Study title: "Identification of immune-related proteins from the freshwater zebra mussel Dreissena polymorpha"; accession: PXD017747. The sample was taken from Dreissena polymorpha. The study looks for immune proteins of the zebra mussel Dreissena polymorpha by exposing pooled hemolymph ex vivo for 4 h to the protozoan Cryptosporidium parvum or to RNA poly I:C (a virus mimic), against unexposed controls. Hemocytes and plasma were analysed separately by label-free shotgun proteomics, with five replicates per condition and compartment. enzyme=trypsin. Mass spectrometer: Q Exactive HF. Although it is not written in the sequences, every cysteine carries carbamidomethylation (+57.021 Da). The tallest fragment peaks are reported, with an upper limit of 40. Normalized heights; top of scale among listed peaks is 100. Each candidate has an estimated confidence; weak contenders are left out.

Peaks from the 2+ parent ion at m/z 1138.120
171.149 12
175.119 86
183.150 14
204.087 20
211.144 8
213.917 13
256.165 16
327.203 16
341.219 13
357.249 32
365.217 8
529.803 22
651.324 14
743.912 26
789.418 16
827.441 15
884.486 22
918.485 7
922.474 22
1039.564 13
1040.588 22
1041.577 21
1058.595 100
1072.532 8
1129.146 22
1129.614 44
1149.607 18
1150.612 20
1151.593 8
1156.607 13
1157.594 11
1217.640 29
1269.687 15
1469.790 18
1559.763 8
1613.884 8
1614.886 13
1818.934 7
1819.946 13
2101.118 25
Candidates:
  VVGALGYESLLDTLGEVIRDR [probable]
Mods: none
Elemental formula: C100H167N27O33
Matched intensity: 63%
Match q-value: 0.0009
Taxon: Dreissena polymorpha
Neutral mass: 2274.225 Da
Assigned peaks:
mz,ion
171.149,a2
175.119,y1
256.165,b3
327.203,b4
341.219,internal VGAL
743.912,y13^2+
789.418,b8
827.441,y7-NH3
918.485,y16^2+
1040.588,y9-H2O
1041.577,y9-NH3
1058.595,y9
1129.614,prec-NH3^2+
1156.607,y10-NH3
1217.640,b12
1269.687,y11-NH3
1469.790,y13-NH3
1818.934,y16-NH3
1819.946,y16-NH3 isotope
2101.118,b20